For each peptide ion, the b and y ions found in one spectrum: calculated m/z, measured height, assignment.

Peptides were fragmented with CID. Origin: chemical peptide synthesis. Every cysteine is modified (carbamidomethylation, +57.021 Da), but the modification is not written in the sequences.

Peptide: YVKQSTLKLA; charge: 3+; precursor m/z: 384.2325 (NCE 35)
222.663:21 y4++
260.150:21 b4++
263.139:191 b2+
273.186:42 y5++
303.666:64 b5++
316.703:42 y6++
331.234:106 y3+
354.190:149 b6++
391.234:21 b3+
444.318:999 y4+
494.314:255 y9++
519.293:42 b4+
531.321:128 b9++
545.366:64 y5+
632.398:21 y6+

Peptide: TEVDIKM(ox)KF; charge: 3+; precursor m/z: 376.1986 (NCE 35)
166.086:30 y1+
231.098:170 b2+
330.166:10 b3+
341.701:999 y5++
399.215:20 y6++
417.207:20 b7++
441.217:10 y3+
445.193:190 b4+
448.749:390 y7++
513.270:90 y8++

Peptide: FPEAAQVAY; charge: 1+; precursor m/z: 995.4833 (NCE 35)
374.171:40 b3+
445.208:60 b4+
480.245:20 y4+
516.245:100 b5+
551.282:20 y5+
622.320:10 y6+
644.304:380 b6+
743.372:999 b7+
751.362:20 y7+
814.409:939 b8+
848.415:30 y8+